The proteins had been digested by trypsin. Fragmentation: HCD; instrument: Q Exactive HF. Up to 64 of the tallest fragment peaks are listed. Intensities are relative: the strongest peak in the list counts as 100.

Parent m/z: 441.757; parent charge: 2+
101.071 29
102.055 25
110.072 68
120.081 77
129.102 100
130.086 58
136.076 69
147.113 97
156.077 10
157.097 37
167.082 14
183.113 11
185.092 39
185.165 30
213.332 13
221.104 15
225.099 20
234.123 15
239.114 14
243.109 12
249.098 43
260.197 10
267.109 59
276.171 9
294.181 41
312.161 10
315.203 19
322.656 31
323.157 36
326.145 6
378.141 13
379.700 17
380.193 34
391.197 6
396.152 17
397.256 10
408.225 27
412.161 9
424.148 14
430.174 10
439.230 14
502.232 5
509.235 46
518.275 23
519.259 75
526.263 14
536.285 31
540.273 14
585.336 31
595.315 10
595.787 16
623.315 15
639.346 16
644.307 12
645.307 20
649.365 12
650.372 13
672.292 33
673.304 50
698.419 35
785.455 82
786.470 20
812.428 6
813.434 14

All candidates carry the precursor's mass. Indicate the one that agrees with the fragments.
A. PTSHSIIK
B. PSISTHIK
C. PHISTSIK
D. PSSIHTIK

Candidate B. For the b and y ions, the match counts are 5 for A, 9 for B, 6 for C and 7 for D.

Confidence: high, 99%
Annotation: 110.072: imm H, 129.102: y(1)-H2O, 130.086: y(1)-NH3, 147.113: y(1), 157.097: a(2), 167.082: b(2)-H2O, 185.092: b(2), 260.197: y(2), 312.161: b(6)^2, 326.145: internal STH, 397.256: y(3), 439.230: internal ISTH, 585.336: y(5), 623.315: b(6), 698.419: y(6), 785.455: y(7)